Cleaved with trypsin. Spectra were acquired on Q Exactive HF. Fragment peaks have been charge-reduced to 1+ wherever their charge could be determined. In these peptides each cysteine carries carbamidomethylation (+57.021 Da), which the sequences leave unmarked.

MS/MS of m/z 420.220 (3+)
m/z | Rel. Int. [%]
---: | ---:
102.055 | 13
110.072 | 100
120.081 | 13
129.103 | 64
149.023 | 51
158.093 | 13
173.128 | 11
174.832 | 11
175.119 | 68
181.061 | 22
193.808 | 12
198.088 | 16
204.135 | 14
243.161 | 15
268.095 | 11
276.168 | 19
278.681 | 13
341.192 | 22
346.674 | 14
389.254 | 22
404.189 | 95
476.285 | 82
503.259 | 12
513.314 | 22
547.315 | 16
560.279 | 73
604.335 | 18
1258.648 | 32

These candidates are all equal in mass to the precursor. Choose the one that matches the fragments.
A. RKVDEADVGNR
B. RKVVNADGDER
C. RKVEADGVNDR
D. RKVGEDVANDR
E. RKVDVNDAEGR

Result: C, RKVEADGVNDR.

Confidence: 98%
Fragment assignments: 175.119 y1 +R; 404.189 y3 +ND; 503.259 y4 +V; 560.279 y5 +G; 513.314 b4; 158.093 y1-NH3; 1258.648 precursor; 102.055 immonium E